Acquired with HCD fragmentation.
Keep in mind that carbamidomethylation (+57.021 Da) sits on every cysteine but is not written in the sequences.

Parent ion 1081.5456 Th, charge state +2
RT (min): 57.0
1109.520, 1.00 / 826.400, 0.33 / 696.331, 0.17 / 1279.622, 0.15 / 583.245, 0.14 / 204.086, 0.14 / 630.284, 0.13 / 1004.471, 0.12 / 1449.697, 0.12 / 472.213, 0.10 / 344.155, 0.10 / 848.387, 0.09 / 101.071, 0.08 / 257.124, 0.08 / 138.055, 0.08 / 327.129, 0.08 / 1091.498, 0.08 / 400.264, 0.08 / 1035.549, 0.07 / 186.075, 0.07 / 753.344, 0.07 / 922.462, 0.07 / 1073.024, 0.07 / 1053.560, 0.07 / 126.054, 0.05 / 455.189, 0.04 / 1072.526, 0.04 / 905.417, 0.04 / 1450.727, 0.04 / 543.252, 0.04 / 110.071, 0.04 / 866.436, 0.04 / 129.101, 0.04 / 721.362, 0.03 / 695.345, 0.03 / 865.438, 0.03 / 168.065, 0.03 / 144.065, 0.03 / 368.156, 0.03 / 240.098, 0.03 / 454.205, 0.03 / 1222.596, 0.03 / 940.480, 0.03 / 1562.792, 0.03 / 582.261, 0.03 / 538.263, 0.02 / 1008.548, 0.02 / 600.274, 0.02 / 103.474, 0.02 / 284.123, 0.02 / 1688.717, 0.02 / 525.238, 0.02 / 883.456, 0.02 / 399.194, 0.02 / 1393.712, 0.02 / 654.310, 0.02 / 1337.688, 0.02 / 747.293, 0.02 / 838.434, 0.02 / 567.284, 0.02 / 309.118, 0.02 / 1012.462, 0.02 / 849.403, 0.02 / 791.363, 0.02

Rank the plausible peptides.
QSQQQLGLGIPGEPVSSGHGVS
Conf.: very high

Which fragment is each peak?
a1 101.071
Imm-H 110.071
internal-QQ 257.124
internal-PGE 284.123
b3-NH3 327.129
b3 344.155
y4 399.194
b4-H2O 454.205
b4-NH3 455.189
b4 472.213
y6-H2O 525.238
y6 543.252
b5-H2O 582.261
b5-NH3 583.245
b5 600.274
y7 630.284
b6-H2O 695.345
b6-NH3 696.331
b7-NH3 753.344
y9 826.400
b8-H2O 865.438
b8-NH3 866.436
b8 883.456
b9-H2O 922.462
b9 940.480
y11 1012.462
b10-H2O 1035.549
b10 1053.560
precursor-H2O^2 1072.526
precursor-NH3^2 1073.024
y12-H2O 1091.498
y12 1109.520
y13 1222.596
y14 1279.622
y17 1562.792

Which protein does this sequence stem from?
Uncharacterized protein C17orf107 (C17orf107, Q6ZR85), residues 169 to 190.

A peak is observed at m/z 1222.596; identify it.
m/z 1222.596 represents y13, namely the last 13 residues (IPGEPVSSGHGVS), charge 1+.

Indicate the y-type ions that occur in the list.
y4, y6, y7, y9, y11, y12, y13, y14 and y17.

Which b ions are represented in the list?
b3, b4, b5, b8, b9 and b10.